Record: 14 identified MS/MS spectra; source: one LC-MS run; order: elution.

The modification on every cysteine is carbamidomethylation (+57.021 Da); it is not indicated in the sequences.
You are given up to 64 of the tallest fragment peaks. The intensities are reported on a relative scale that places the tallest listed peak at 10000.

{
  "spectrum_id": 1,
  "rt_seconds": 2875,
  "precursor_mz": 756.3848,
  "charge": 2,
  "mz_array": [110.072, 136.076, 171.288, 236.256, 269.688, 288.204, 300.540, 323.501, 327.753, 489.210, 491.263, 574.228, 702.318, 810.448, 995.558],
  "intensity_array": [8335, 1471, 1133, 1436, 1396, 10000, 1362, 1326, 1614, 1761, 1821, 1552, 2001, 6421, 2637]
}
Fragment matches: [(288.204, "y2 +LR"), (810.448, "y7"), (995.558, "y9 +GK"), (574.228, "b5"), (702.318, "b6 +K"), (110.072, "H immonium"), (136.076, "Y immonium")]
Proposed sequence: ESYHGKPNPVDLR
Confidence: good

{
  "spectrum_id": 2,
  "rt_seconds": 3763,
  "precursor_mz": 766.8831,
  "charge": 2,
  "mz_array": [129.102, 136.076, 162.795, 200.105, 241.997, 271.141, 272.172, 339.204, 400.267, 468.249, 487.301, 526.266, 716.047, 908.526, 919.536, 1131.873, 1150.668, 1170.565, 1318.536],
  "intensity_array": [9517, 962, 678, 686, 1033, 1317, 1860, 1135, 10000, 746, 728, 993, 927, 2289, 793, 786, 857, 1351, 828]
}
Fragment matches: [(400.267, "y3 +PRK"), (1170.565, "y9"), (526.266, "b4"), (129.102, "y1-H2O"), (136.076, "Y immonium")]
Proposed sequence: AYKYTYMPDPRK
Confidence: good

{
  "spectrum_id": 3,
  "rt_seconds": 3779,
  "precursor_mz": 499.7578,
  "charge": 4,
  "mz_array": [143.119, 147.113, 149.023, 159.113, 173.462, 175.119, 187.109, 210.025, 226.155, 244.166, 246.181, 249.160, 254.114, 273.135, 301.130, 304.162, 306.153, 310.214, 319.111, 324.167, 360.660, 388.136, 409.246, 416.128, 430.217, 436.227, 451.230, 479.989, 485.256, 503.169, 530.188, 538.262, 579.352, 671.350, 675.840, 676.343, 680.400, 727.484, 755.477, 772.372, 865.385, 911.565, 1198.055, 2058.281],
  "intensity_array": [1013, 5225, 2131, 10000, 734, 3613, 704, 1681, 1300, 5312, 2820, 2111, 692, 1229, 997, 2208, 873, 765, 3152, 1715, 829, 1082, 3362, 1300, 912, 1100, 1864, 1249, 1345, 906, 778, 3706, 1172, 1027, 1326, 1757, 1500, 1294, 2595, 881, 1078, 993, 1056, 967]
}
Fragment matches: [(147.113, "y1 +K"), (246.181, "y2 +V"), (409.246, "y3 +Y"), (579.352, "y5 +GI"), (680.400, "y6 +T"), (187.109, "b2 +SV"), (324.167, "b3 +H"), (671.350, "b6 +YLA"), (159.113, "a2")]
Proposed sequence: SVHYLAHQHDQTGIYVK
Confidence: firm

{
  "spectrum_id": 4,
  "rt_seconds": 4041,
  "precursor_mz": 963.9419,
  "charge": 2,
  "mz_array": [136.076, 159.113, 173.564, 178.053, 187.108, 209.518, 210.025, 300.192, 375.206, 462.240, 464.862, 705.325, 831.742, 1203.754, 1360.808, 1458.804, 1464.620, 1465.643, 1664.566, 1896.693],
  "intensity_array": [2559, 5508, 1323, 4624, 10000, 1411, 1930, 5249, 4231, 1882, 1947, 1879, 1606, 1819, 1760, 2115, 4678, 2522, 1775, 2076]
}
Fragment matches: [(375.206, "y3 +PMK"), (462.240, "y4 +S"), (705.325, "y6 +QD"), (1464.620, "y14"), (187.108, "b2 +SV"), (300.192, "b3 +L"), (1465.643, "b14"), (159.113, "a2"), (136.076, "Y immonium")]
Proposed sequence: SVLYGGDESKADQDSPMK
Confidence: good

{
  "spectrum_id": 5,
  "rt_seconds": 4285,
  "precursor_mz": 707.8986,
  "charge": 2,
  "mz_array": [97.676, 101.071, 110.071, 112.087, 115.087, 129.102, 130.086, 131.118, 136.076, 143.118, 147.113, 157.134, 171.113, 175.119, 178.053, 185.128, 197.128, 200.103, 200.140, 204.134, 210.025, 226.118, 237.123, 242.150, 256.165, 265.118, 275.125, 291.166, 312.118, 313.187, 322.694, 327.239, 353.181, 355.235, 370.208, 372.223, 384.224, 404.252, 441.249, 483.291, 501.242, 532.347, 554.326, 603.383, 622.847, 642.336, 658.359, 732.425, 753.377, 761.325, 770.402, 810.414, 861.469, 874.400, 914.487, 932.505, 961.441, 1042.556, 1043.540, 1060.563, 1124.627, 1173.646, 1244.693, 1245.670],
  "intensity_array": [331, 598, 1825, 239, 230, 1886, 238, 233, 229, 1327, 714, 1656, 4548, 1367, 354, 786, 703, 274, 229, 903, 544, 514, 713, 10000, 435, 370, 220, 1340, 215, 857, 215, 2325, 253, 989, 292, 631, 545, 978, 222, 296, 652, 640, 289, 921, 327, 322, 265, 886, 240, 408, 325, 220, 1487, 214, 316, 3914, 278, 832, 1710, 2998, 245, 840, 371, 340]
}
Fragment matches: [(147.113, "y1 +K"), (204.134, "y2 +G"), (291.166, "y3 +S"), (404.252, "y4 +L"), (532.347, "y5 +K"), (603.383, "y6 +A"), (732.425, "y7 +E"), (861.469, "y8 +E"), (932.505, "y9 +A"), (1060.563, "y10 +Q"), (1173.646, "y11 +I"), (1244.693, "y12 +A"), (622.847, "y12^2"), (658.359, "y13^2 +A"), (171.113, "b2 +VA"), (242.150, "b3 +A"), (355.235, "b4 +I"), (483.291, "b5 +Q"), (554.326, "b6 +A"), (1124.627, "b11"), (129.102, "y1-H2O"), (130.086, "y1-NH3"), (914.487, "y9-H2O"), (1042.556, "y10-H2O"), (1043.540, "y10-NH3"), (143.118, "a2"), (327.239, "a4"), (157.134, "int. AI-CO"), (185.128, "int. AI"), (200.103, "int. QA"), (200.140, "int. AK"), (256.165, "int. AAI"), (313.187, "int. AIQ"), (384.224, "int. AAIQ"), (101.071, "Q immonium")]
Proposed sequence: VAAIQAEEAKLSGK
Confidence: firm

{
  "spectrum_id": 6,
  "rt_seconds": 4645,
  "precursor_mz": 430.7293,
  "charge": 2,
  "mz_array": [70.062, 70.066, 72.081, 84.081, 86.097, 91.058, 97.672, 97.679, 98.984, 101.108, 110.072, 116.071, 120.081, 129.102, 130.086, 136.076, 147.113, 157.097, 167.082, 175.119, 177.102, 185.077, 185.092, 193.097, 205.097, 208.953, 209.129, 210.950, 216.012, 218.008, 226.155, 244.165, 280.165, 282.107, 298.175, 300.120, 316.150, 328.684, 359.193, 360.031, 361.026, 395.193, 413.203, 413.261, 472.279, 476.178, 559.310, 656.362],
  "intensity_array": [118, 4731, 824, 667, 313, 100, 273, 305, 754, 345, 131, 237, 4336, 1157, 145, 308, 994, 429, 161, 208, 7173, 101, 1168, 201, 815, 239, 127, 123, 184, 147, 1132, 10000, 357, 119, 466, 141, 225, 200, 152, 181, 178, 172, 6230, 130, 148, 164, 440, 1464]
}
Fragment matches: [(147.113, "y1 +K"), (244.165, "y2 +P"), (359.193, "y3 +D"), (472.279, "y4 +L"), (559.310, "y5 +S"), (656.362, "y6 +P"), (328.684, "y6^2"), (205.097, "b2 +GF"), (129.102, "y1-H2O"), (130.086, "y1-NH3"), (226.155, "y2-H2O"), (177.102, "a2"), (157.097, "int. PS-CO"), (167.082, "int. PS-H2O"), (185.092, "int. PS"), (280.165, "int. PSL-H2O"), (298.175, "int. PSL"), (316.150, "int. SLD"), (413.203, "int. PSLD"), (70.066, "P immonium"), (84.081, "K-NH3 immonium"), (86.097, "L/I immonium"), (101.108, "K immonium"), (120.081, "F immonium")]
Proposed sequence: GFPSLDPK
Confidence: firm

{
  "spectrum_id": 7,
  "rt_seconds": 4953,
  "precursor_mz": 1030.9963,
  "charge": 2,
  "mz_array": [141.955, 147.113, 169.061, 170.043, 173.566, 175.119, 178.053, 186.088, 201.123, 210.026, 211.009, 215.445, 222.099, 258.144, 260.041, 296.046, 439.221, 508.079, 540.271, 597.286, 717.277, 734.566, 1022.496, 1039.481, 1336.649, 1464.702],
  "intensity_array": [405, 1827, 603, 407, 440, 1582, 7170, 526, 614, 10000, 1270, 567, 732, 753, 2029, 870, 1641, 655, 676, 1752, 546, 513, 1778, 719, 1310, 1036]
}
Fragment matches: [(147.113, "y1 +K"), (439.221, "y3 +YE"), (540.271, "y4 +T"), (597.286, "y5 +G"), (1039.481, "y8 +WQQ"), (186.088, "b2 +GQ"), (1022.496, "b8"), (1336.649, "b10 +WQ"), (1464.702, "b11 +Q"), (258.144, "y2-H2O"), (169.061, "b2-NH3")]
Proposed sequence: GQKFFREEWQQGTYEK
Confidence: good

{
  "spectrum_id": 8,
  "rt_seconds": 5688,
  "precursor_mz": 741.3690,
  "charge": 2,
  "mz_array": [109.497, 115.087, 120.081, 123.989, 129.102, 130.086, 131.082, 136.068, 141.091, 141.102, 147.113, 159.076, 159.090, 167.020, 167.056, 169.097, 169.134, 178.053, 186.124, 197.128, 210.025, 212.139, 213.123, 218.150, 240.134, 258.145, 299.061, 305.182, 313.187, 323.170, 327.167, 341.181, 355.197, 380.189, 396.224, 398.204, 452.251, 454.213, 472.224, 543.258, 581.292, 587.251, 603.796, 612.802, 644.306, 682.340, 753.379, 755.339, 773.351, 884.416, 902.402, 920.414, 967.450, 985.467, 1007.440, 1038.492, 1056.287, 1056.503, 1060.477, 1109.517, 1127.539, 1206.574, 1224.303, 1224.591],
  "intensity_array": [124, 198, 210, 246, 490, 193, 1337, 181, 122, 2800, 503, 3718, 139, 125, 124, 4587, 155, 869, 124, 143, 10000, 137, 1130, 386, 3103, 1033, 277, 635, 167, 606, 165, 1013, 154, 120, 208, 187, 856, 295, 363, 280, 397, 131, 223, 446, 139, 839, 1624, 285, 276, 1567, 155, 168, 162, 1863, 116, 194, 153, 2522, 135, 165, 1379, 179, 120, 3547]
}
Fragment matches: [(147.113, "y1 +K"), (218.150, "y2 +A"), (305.182, "y3 +S"), (452.251, "y4 +F"), (581.292, "y5 +E"), (682.340, "y6 +T"), (753.379, "y7 +A"), (884.416, "y8 +M"), (985.467, "y9 +T"), (1056.503, "y10 +A"), (1127.539, "y11 +A"), (1224.591, "y12 +P"), (612.802, "y12^2"), (159.076, "b2 +SA"), (258.145, "b3 +V"), (355.197, "b4 +P"), (129.102, "y1-H2O"), (130.086, "y1-NH3"), (967.450, "y9-H2O"), (1038.492, "y10-H2O"), (1206.574, "y12-H2O"), (603.796, "y12-H2O^2"), (240.134, "b3-H2O"), (131.082, "a2"), (141.102, "int. PA-CO"), (169.097, "int. PA"), (169.134, "int. VP-CO"), (197.128, "int. VP"), (341.181, "int. PAAT"), (472.224, "int. PAATM"), (543.258, "int. PAATMA"), (120.081, "F immonium")]
Proposed sequence: SAVPAATMATEFSAK
Confidence: firm

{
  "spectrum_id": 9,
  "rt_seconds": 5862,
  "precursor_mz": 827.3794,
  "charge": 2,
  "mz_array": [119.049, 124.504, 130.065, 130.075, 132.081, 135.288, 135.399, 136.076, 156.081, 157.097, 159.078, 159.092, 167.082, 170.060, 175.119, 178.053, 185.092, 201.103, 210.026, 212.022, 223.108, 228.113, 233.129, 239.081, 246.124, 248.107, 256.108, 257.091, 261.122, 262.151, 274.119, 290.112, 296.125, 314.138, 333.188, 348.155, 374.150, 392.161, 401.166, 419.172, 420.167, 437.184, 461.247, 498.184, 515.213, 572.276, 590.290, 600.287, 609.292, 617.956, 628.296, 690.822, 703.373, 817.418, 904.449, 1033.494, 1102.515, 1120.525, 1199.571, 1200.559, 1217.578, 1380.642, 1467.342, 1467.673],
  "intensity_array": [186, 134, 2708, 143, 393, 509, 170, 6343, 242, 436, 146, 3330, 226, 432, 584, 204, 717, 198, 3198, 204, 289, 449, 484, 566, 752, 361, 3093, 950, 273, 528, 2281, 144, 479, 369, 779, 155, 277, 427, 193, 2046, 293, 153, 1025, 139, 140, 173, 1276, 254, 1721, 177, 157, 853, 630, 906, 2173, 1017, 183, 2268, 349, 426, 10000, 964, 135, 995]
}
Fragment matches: [(175.119, "y1 +R"), (262.151, "y2 +S"), (333.188, "y3 +A"), (461.247, "y4 +Q"), (590.290, "y5 +E"), (703.373, "y6 +L"), (817.418, "y7 +N"), (904.449, "y8 +S"), (1033.494, "y9 +E"), (1120.525, "y10 +S"), (1217.578, "y11 +P"), (609.292, "y11^2"), (1380.642, "y12 +Y"), (690.822, "y12^2"), (1467.673, "y13 +S"), (274.119, "b2 +WS"), (437.184, "b3 +Y"), (572.276, "y5-H2O"), (1102.515, "y10-H2O"), (1199.571, "y11-H2O"), (1200.559, "y11-NH3"), (600.287, "y11-H2O^2"), (256.108, "b2-H2O"), (419.172, "b3-H2O"), (246.124, "a2"), (157.097, "int. PS-CO"), (159.078, "int. AS"), (167.082, "int. PS-H2O"), (185.092, "int. PS"), (233.129, "int. YP-CO"), (261.122, "int. YP"), (296.125, "int. PSE-H2O"), (314.138, "int. PSE"), (348.155, "int. SYP"), (401.166, "int. PSES"), (515.213, "int. PSESN"), (628.296, "int. PSESNL"), (136.076, "Y immonium"), (159.092, "W immonium")]
Proposed sequence: WSYPSESNLEQASR
Confidence: firm

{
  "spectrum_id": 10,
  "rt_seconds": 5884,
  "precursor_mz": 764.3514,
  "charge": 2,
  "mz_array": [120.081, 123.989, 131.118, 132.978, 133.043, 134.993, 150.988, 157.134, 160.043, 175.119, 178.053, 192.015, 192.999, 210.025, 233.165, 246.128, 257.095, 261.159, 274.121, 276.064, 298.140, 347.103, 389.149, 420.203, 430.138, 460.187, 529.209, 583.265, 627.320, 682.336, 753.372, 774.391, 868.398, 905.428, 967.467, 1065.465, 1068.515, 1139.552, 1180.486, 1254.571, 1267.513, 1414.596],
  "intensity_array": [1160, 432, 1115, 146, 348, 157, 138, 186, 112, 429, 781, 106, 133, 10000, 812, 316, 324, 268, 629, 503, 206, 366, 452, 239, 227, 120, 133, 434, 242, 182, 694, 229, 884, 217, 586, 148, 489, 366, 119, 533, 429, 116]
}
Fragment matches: [(175.119, "y1 +R"), (420.203, "y4 +GGM"), (583.265, "y5 +Y"), (682.336, "y6 +V"), (753.372, "y7 +A"), (868.398, "y8 +D"), (967.467, "y9 +V"), (1068.515, "y10 +T"), (1139.552, "y11 +A"), (1254.571, "y12 +D"), (274.121, "b2 +LC"), (389.149, "b3 +D"), (460.187, "b4 +A"), (246.128, "a2"), (347.103, "int. CDA"), (133.043, "C(cam) immonium")]
Proposed sequence: LCDATVDAVYGGMR
Confidence: firm

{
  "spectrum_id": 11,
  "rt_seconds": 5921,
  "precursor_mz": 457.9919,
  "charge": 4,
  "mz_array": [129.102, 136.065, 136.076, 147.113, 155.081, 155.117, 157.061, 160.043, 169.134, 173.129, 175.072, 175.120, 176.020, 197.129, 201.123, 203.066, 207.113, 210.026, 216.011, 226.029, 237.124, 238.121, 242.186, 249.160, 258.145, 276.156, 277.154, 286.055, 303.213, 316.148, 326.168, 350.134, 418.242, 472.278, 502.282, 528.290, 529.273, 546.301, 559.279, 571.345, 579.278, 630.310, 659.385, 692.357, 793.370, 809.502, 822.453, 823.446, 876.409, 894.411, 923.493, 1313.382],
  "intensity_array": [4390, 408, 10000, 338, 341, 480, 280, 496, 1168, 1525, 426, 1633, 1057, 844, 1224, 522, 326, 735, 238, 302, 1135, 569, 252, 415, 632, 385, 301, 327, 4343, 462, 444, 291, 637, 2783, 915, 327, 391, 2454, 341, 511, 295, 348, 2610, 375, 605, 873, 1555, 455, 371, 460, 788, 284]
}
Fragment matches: [(175.120, "y1 +R"), (303.213, "y2 +K"), (418.242, "y3 +D"), (546.301, "y4 +Q"), (659.385, "y5 +L"), (822.453, "y6 +Y"), (923.493, "y7 +T"), (201.123, "b2 +LS"), (316.148, "b3 +D"), (528.290, "y4-H2O"), (529.273, "y4-NH3"), (692.357, "y11-NH3^2"), (173.129, "a2"), (175.072, "int. SD-CO"), (203.066, "int. SD"), (242.186, "int. LK"), (249.160, "int. YL-CO"), (277.154, "int. YL"), (350.134, "int. DAY"), (136.076, "Y immonium")]
Proposed sequence: LSDLKDAYTYLQDKR
Confidence: firm

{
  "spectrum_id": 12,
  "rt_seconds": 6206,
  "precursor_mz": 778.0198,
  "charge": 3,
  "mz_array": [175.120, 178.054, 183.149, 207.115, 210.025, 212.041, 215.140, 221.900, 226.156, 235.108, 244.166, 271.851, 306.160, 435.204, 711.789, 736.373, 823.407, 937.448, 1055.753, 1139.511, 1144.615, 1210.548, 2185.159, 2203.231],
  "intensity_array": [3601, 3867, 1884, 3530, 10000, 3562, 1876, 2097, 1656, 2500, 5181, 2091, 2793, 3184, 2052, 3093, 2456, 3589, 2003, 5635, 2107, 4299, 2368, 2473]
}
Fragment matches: [(175.120, "y1 +R"), (306.160, "y2 +M"), (435.204, "y3 +E"), (736.373, "y6 +STL"), (823.407, "y7 +S"), (937.448, "y8 +N"), (1139.511, "y10 +SD"), (1210.548, "y11 +A"), (215.140, "a2")]
Proposed sequence: ELKEEMQAYASDNSSTLEMR
Confidence: good

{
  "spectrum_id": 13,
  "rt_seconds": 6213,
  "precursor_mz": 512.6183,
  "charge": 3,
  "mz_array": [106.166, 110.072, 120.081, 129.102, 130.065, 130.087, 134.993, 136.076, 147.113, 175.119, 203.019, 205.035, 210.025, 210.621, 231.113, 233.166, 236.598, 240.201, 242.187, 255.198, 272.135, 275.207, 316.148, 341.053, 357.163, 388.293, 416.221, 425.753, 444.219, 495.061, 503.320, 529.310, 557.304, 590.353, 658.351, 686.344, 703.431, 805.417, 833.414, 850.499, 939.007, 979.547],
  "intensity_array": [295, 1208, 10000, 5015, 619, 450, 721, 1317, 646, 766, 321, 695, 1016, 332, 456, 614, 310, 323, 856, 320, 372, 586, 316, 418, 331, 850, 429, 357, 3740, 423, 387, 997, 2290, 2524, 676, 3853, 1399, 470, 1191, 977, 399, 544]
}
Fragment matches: [(147.113, "y1 +K"), (275.207, "y2 +K"), (388.293, "y3 +L"), (503.320, "y4 +D"), (590.353, "y5 +S"), (703.431, "y6 +L"), (850.499, "y7 +F"), (425.753, "y7^2"), (979.547, "y8 +E"), (272.135, "b2 +RD"), (444.219, "b4 +TA"), (557.304, "b5 +I"), (686.344, "b6 +E"), (833.414, "b7 +F"), (129.102, "y1-H2O"), (130.087, "y1-NH3"), (529.310, "a5"), (658.351, "a6"), (805.417, "a7"), (242.187, "int. LK"), (316.148, "int. LSD"), (120.081, "F immonium")]
Proposed sequence: RDTAIEFLSDLKK
Confidence: firm

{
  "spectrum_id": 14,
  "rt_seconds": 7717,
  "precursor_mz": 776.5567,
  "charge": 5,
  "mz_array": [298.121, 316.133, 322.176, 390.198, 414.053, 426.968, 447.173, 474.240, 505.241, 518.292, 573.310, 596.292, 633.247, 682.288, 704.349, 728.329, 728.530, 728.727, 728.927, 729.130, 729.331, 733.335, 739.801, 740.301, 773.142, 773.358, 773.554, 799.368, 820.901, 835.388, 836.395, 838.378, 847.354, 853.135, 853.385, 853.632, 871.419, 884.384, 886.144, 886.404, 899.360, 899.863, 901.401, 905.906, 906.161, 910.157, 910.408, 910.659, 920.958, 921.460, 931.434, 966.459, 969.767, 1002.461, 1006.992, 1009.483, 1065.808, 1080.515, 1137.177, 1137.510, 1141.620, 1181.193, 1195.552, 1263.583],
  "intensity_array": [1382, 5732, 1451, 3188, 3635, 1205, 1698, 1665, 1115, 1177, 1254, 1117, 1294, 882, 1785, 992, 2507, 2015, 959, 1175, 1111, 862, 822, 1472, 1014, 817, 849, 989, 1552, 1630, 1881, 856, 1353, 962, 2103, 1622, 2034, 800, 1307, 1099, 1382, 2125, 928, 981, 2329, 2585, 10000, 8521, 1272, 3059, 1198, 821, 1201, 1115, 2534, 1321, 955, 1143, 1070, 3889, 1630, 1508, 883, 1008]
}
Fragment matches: [(390.198, "y4"), (518.292, "y5 +K"), (1009.483, "y9"), (505.241, "y9^2"), (820.901, "y14^2"), (871.419, "y15^2 +T"), (920.958, "y16^2 +V"), (1006.992, "y18^2 +GD"), (1080.515, "y19^2 +F"), (1263.583, "y22^2 +HND"), (1002.461, "y26^3"), (1137.177, "y29^3 +SMW"), (728.329, "y31^5 +PM"), (322.176, "b3-NH3"), (773.142, "prec-NH3^5"), (728.530, "y31^5+i"), (728.727, "y31^5+2i"), (728.927, "y31^5+3i"), (1137.510, "y29^3+i")]
Proposed sequence: QIPMSMWVDHQHNDFGDVTFNRVDLCSMKGEGK
Confidence: good

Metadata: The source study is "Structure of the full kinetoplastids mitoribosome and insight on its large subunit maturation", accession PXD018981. The study covers Leishmania tarentolae and Trypanosoma cruzi cruzi. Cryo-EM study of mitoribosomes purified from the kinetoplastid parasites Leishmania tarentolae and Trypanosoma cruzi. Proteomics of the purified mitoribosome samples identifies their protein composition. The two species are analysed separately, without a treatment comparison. Proteins precipitated in cold ammonium acetate/methanol, digested with trypsin, analysed by nanoLC-MS/MS on a Q Exactive Plus with EASY-nanoLC 1000, label-free. The proteins underwent trypsin digestion. Frag. method: HCD.